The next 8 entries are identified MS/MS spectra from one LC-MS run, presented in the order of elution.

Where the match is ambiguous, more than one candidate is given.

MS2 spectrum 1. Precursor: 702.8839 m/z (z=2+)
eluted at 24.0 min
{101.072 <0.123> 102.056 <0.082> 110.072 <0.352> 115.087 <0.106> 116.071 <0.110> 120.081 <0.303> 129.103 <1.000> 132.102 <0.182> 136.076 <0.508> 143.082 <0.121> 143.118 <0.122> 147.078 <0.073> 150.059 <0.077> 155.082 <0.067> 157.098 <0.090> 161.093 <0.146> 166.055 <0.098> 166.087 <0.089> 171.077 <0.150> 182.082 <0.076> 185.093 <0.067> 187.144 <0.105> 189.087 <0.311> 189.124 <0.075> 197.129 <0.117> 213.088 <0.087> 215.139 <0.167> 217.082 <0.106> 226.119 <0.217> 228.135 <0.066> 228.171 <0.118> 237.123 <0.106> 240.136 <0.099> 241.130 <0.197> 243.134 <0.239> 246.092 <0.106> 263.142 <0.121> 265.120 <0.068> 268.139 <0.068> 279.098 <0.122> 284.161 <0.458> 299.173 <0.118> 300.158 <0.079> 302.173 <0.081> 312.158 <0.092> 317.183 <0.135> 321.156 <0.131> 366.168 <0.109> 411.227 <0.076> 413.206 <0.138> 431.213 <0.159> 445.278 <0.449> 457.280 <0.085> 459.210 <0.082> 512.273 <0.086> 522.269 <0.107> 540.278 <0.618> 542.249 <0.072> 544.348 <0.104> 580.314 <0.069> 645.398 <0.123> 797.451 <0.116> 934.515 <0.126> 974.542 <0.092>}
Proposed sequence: STIETDLTVKQGL
Match probability: 0.99
Interpreted peaks: y1 at 132.102, y2 at 189.124, y3 at 317.183, y4 at 445.278, y5 at 544.348, y6 at 645.398, y9 at 974.542, b2 at 189.087, b3 at 302.173, b4 at 431.213, y3-H2O at 299.173, y3-NH3 at 300.158, b2-H2O at 171.077, b3-H2O at 284.161, b4-H2O at 413.206, a2 at 161.093, TVKQ internal at 457.280, IETD internal at 459.210, Imm-Q at 101.072, Imm-E at 102.056

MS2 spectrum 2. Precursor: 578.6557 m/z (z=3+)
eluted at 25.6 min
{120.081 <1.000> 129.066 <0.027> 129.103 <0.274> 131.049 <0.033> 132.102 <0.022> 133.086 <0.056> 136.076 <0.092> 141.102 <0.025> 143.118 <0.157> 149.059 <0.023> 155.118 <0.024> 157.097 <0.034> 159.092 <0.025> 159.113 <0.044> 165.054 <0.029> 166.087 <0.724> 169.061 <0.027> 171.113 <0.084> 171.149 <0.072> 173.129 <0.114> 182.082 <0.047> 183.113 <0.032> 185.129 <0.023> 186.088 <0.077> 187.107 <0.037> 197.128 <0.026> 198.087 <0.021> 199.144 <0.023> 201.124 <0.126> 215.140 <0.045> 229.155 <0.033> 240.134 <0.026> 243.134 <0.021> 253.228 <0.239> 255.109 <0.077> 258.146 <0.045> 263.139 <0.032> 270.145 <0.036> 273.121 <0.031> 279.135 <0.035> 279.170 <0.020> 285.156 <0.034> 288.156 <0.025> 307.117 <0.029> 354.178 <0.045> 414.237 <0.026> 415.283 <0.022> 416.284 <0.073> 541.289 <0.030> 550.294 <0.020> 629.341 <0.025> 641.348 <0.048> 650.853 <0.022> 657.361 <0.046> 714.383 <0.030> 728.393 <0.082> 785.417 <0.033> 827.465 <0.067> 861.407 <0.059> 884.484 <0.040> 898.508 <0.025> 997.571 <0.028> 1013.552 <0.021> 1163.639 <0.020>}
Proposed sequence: KKDGEVAVGQSVTVGIF
Match probability: 0.99
Interpreted peaks: y1 at 166.087, y2 at 279.170, b2²⁺ at 129.103, b6 at 657.361, b7 at 728.393, b8 at 827.465, b8²⁺ at 414.237, b9 at 884.484, b11²⁺ at 550.294, b11-H2O²⁺ at 541.289, b13-H2O²⁺ at 641.348, VA-CO internal at 143.118, VG internal at 157.097, SV-CO internal at 159.113, VA internal at 171.113, VT-CO internal at 173.129, VT-H2O internal at 183.113, GQ internal at 186.088, SV internal at 187.107, VT internal at 201.124, TVG-H2O internal at 240.134, GQS-H2O internal at 255.109, TVG internal at 258.146, SVT-H2O internal at 270.145, GQS internal at 273.121, VGQ internal at 285.156, SVT internal at 288.156, Imm-F at 120.081

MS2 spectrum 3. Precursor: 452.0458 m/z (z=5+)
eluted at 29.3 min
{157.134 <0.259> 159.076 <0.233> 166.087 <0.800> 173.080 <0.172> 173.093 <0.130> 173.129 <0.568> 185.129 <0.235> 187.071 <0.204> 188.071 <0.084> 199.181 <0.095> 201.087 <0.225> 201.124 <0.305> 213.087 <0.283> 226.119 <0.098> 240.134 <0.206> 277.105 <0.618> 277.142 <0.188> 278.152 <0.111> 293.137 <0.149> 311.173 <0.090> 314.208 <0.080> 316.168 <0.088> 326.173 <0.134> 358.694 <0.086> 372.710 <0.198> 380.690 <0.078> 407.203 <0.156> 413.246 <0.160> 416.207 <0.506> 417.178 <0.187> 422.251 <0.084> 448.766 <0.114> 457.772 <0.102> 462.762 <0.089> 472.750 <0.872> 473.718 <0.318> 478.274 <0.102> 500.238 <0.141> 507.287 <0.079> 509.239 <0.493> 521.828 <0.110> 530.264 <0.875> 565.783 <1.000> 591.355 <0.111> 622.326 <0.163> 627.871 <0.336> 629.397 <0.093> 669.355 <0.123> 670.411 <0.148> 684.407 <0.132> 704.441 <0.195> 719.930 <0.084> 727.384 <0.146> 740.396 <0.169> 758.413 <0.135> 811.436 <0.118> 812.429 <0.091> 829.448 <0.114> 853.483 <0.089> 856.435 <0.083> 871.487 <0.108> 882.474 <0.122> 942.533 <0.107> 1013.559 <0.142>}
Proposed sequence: EKEKTAIAAALADAENRARDL
Match probability: 0.90
Interpreted peaks: y6²⁺ at 372.710, y8²⁺ at 472.750, y9²⁺ at 530.264, y10²⁺ at 565.783, y11²⁺ at 622.326, b8 at 871.487, b9 at 942.533, b10 at 1013.559, b10²⁺ at 507.287, y6-NH3 at 727.384, y7-NH3 at 856.435, y16-NH3²⁺ at 812.429, b2-H2O at 240.134, b6-H2O at 669.355, b8-H2O at 853.483, b9-H2O²⁺ at 462.762

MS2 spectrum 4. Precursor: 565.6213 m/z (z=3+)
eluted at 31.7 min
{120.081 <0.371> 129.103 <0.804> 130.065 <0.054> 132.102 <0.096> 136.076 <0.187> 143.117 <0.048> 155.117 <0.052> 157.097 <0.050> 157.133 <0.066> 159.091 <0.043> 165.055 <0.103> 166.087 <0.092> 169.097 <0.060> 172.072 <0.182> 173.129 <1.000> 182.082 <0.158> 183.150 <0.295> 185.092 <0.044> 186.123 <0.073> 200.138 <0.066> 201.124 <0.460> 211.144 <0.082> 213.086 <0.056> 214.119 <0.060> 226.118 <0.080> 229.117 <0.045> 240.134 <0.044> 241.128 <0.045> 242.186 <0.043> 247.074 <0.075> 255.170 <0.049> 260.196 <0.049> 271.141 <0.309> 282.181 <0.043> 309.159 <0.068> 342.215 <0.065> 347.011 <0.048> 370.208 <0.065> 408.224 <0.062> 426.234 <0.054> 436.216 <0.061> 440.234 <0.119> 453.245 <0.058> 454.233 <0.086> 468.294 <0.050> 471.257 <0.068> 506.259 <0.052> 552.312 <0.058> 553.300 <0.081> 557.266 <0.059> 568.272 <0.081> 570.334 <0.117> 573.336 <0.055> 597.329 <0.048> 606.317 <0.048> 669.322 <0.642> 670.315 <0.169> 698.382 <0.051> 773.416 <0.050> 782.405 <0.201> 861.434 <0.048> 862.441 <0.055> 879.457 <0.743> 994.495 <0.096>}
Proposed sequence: SLVGNVMDPITRETY
Match probability: 0.99
Interpreted peaks: y1 at 182.082, y4 at 568.272, y5 at 669.322, y6 at 782.405, y7 at 879.457, y7²⁺ at 440.234, y8 at 994.495, b2 at 201.124, b5 at 471.257, y7-NH3 at 862.441, b3-H2O at 282.181, b5-H2O at 453.245, b5-NH3 at 454.233, b6-H2O at 552.312, b6-NH3 at 553.300, a2 at 173.129, VG-CO internal at 129.103, VG internal at 157.097, GN internal at 172.072, PI-CO internal at 183.150, DP-CO internal at 185.092, NV-CO internal at 186.123, PI internal at 211.144, DP internal at 213.086, NV internal at 214.119, MD internal at 247.074, VGN internal at 271.141, VGNV internal at 370.208, PITR internal at 468.294, PITRET internal at 698.382, Imm-Y at 136.076

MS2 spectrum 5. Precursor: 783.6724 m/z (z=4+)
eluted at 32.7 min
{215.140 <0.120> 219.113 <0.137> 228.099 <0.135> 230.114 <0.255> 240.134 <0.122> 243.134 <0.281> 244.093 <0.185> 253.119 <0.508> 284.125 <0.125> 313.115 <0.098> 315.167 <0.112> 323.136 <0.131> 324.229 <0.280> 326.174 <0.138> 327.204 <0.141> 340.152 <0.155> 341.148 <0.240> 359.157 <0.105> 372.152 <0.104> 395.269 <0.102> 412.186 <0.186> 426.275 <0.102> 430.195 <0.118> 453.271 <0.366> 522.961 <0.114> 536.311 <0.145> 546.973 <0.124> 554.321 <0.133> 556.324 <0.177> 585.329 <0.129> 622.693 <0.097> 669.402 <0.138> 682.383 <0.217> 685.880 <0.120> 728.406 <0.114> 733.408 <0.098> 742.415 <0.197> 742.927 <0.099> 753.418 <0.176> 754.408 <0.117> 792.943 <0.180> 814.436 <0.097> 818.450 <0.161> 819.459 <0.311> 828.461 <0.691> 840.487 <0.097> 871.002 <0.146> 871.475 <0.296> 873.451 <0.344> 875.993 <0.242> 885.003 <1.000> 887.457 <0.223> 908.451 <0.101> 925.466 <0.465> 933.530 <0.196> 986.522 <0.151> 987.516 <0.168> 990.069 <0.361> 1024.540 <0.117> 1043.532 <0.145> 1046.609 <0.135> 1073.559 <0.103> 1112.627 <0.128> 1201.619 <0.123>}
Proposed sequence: ERAAKLSDKLGGGSLTALPIIETQAGDVSAY
Match probability: 0.99
Interpreted peaks: y2 at 253.119, y3 at 340.152, b5 at 556.324, b6 at 669.402, b8 at 871.475, b10 at 1112.627, b11²⁺ at 585.329, b14²⁺ at 685.880, b15²⁺ at 742.415, b16²⁺ at 792.943, b17²⁺ at 828.461, b18²⁺ at 885.003, b19²⁺ at 933.530, b19³⁺ at 622.693, b20²⁺ at 990.069, b21²⁺ at 1046.609, b15-H2O²⁺ at 733.408, b17-H2O²⁺ at 819.459, b18-H2O²⁺ at 875.993, LT internal at 215.140, TQ internal at 230.114, IE internal at 243.134, AGD internal at 244.093, GGSL internal at 315.167, LPI internal at 324.229, ETQ-H2O internal at 341.148, ETQ internal at 359.157, QAGD internal at 372.152, ALPI internal at 395.269, ETQA internal at 430.195, PIIE internal at 453.271, PIIET internal at 554.321, PIIETQ internal at 682.383

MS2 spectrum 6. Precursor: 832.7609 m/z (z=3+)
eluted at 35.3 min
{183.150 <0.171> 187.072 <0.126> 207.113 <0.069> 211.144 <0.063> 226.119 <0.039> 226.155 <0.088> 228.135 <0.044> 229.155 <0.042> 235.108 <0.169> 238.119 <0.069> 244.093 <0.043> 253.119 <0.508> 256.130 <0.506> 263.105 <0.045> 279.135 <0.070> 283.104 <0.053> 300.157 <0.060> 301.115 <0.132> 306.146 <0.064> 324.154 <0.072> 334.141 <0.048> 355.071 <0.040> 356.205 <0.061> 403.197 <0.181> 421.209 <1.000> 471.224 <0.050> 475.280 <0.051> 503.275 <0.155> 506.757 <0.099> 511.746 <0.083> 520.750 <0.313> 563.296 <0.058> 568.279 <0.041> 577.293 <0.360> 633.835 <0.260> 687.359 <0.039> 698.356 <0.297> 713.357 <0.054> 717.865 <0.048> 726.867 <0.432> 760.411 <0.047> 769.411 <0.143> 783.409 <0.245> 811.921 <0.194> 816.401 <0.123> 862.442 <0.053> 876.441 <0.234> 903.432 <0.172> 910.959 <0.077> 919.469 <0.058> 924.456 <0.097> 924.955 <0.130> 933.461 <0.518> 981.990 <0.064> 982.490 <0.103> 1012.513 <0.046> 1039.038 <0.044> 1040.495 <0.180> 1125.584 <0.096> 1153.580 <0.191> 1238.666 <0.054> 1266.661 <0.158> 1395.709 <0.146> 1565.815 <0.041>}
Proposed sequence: RAQFPSESHLLEGLGENPLPASF
Match probability: 0.99
Interpreted peaks: y2 at 253.119, y3 at 324.154, y4 at 421.209, b3 at 356.205, b4 at 503.275, b6 at 687.359, b7 at 816.401, b8 at 903.432, b9 at 1040.495, b9²⁺ at 520.750, b10 at 1153.580, b10²⁺ at 577.293, b11 at 1266.661, b11²⁺ at 633.835, b12 at 1395.709, b12²⁺ at 698.356, b13²⁺ at 726.867, b14 at 1565.815, b14²⁺ at 783.409, b15²⁺ at 811.921, b16²⁺ at 876.441, b17²⁺ at 933.461, b18²⁺ at 981.990, y2-H2O at 235.108, y3-H2O at 306.146, y4-H2O at 403.197, b9-H2O²⁺ at 511.746, b13-H2O²⁺ at 717.865, b17-H2O²⁺ at 924.456, b17-NH3²⁺ at 924.955, a4 at 475.280, a10 at 1125.584, a11 at 1238.666, PL-CO internal at 183.150, EG internal at 187.072, PL internal at 211.144, GLG internal at 228.135, PAS-H2O internal at 238.119, EN internal at 244.093, PAS internal at 256.130, GEN-H2O internal at 283.104, LEG internal at 300.157, GEN internal at 301.115, b18²⁺ M+1 at 982.490

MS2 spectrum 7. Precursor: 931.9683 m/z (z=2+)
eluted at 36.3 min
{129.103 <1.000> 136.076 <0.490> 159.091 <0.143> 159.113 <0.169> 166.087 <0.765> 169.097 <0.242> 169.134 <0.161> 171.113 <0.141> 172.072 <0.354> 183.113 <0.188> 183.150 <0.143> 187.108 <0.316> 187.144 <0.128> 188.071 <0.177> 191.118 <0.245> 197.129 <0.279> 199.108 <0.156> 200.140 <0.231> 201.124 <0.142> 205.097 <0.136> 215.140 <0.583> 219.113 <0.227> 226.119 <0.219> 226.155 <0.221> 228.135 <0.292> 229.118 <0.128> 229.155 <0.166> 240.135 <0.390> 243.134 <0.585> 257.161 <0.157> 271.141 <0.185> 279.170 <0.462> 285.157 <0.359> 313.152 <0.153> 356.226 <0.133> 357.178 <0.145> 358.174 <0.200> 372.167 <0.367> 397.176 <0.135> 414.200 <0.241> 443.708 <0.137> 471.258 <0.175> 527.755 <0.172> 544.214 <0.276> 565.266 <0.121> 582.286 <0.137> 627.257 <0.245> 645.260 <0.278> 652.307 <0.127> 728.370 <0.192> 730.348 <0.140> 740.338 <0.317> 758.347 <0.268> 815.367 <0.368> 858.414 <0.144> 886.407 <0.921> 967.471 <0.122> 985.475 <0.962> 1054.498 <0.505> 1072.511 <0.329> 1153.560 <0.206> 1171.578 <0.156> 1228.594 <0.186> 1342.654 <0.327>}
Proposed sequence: AYHGDTIGAVSVGNIELF
Match probability: 0.99
Interpreted peaks: y1 at 166.087, y2 at 279.170, b3 at 372.167, b5 at 544.214, b6 at 645.260, b7 at 758.347, b8 at 815.367, b9 at 886.407, b9²⁺ at 443.708, b10 at 985.475, b11 at 1072.511, b12 at 1171.578, b13 at 1228.594, b14 at 1342.654, b15²⁺ at 728.370, b6-H2O at 627.257, b7-H2O at 740.338, b10-H2O at 967.471, b11-H2O at 1054.498, b11-H2O²⁺ at 527.755, b12-H2O at 1153.560, a7 at 730.348, a9 at 858.414, VS-CO internal at 159.113, VS-H2O internal at 169.097, IG internal at 171.113, GN internal at 172.072, VS internal at 187.108, TI-CO internal at 187.144, TI-H2O internal at 197.129, NI-CO internal at 200.140, TI internal at 215.140, NI internal at 228.135, IE internal at 243.134, VGN internal at 271.141, GNI internal at 285.157, NIE internal at 357.178, SVGN internal at 358.174, GNIE internal at 414.200, Imm-Y at 136.076

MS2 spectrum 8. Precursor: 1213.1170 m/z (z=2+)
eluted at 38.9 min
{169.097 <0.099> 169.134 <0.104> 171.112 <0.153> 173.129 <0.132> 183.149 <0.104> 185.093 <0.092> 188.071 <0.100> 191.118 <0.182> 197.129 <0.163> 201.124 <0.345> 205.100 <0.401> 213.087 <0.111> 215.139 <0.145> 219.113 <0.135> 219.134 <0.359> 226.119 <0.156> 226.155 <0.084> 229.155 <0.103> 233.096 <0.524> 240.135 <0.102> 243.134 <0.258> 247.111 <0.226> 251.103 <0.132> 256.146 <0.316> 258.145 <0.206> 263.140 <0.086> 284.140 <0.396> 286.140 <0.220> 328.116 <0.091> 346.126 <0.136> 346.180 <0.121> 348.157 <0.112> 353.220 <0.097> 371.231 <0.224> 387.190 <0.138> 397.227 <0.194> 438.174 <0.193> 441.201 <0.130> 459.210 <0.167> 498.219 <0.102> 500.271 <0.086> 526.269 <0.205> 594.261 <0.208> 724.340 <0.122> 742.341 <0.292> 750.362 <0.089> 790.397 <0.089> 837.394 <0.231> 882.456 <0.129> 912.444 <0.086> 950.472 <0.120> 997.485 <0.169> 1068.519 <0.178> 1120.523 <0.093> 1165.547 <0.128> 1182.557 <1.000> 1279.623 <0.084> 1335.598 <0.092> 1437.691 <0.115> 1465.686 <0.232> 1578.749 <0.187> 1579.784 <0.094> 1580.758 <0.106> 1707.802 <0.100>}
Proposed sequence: TMISGVGVHDANPWLETDIGLSL
Match probability: 0.90
Interpreted peaks: y2 at 219.134, b2 at 233.096, b3 at 346.180, b9 at 882.456, b10 at 997.485, b11 at 1068.519, b12 at 1182.557, b13 at 1279.623, b14 at 1465.686, b15 at 1578.749, b16 at 1707.802, y2-H2O at 201.124, y4-H2O at 371.231, b12-NH3 at 1165.547, b14-H2O²⁺ at 724.340, a2 at 205.100, a14 at 1437.691, ISG-H2O internal at 240.135, ISG internal at 258.145, DIG internal at 286.140, ETD-H2O internal at 328.116, ETD internal at 346.126, TDIG internal at 387.190, PWL internal at 397.227, HDAN internal at 438.174, LETD internal at 459.210, PWLE internal at 526.269, PWLETD internal at 742.341

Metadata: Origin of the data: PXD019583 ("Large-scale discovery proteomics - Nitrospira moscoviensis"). The sample originates from Nitrospira moscoviensis. The sample: strain: M-1; genome: NZ_CP011801.1; material: cells; medium: NOB mineral salts medium with nitrite; setting: membrane bioreactor, steady state; extract: membrane protein fraction (DDM solubilised). Proteolysis was carried out with chymotrypsin. The instrument was Q Exactive.